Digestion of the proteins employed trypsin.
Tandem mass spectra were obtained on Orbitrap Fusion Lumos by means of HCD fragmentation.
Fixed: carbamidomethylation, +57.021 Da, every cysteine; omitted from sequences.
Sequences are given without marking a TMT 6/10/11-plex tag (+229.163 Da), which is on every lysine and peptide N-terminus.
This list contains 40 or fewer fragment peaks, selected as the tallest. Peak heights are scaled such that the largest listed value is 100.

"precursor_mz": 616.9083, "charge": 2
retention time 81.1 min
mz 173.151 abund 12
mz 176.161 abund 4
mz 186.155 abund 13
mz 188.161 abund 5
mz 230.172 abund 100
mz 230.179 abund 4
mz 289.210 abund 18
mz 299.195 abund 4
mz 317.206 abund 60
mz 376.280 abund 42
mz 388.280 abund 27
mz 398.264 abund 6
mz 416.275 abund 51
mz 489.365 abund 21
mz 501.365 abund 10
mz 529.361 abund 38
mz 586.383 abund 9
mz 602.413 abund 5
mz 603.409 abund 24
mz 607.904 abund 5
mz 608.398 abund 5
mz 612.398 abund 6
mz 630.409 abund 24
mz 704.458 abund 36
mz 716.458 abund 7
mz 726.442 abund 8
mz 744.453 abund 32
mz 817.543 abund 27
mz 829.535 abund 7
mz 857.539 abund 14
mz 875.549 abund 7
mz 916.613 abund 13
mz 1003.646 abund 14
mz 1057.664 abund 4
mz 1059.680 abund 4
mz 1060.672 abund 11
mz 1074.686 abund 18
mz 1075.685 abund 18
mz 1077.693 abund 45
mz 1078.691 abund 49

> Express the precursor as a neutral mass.
A neutral mass of 1231.802 Da follows from (m/z − 1.00728) × 2.

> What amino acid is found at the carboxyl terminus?
Lysine, written K.

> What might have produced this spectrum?
SVLTNLK
Match probability: 0.99

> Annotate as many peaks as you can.
376.280	y1
489.365	y2
603.409	y3
704.458	y4
817.543	y5
916.613	y6
317.206	b1
416.275	b2
529.361	b3
630.409	b4
744.453	b5
857.539	b6
586.383	y3-NH3
398.264	b2-H2O
612.398	b4-H2O
726.442	b5-H2O
289.210	a1
388.280	a2
501.365	a3
602.413	a4
716.458	a5
607.904	p-H2O²⁺
608.398	p-NH3²⁺
230.172	cleaved tag

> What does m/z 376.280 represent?
The ion y1 gives the peak at m/z 376.280; it corresponds to the last residue (K), charge 1+.

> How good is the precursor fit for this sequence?
By calculation the m/z is 616.9026, which means an error of +9.3 ppm.